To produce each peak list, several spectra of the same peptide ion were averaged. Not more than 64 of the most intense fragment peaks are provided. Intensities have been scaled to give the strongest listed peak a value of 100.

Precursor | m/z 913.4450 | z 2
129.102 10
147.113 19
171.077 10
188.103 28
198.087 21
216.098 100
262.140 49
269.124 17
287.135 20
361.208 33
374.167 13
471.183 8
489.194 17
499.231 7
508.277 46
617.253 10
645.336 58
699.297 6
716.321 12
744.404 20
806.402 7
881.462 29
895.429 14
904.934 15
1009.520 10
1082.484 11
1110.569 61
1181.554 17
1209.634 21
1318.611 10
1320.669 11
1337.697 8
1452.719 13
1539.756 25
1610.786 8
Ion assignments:
y1	147.11
y2	262.14
y3	361.21
y4	508.28
y5	645.34
y6	744.40
y7	881.46
y8	1009.52
y9	1110.57
y10	1209.63
y11	1337.70
y12	1452.72
y13	1539.76
y14	1610.79
b2	216.10
b3	287.14
b4	374.17
b5	489.19
b6	617.25
b7	716.32
b10	1082.48
b11	1181.55
b12	1318.61
y1-H2O	129.10
y11-NH3	1320.67
b2-H2O	198.09
b3-H2O	269.12
b5-H2O	471.18
b7-NH3	699.30
a2	188.10
prec-NH3 2+	904.93
internal-HFVD	499.23
Candidates, best first:
- NTASDQVTQHVHFVDK - confident
Mods: none; Chemical formula: C78H120N24O27; Share of listed intensity explained: 96%; Organism: Escherichia coli

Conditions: The sample was obtained from Escherichia coli. Fragmentation mode: HCD.